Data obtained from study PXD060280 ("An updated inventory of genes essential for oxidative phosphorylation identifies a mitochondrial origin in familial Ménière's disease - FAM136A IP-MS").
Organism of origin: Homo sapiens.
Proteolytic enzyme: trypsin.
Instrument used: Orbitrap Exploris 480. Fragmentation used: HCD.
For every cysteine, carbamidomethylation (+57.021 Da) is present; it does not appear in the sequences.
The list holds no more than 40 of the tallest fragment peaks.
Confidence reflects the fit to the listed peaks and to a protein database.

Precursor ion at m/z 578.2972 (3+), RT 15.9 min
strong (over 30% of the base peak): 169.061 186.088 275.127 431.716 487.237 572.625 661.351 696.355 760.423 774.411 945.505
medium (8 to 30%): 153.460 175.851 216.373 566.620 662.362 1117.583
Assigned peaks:
ion	m/z
b2-NH3	169.061
b2	186.088
internal HH	275.127
b10++	487.237
p-NH3+++	572.625
y6	661.351
y13++	696.355
y7	760.423
y15++	774.411
y9	945.505
y11	1117.583
Top hit: GQGVHHTAGQVGKEAEK [90%]
Explained intensity: 80%
Backbone bonds with an ion: 6 of 16
Measured neutral mass: 1731.870 Da
Specificity: one end was not made by the enzyme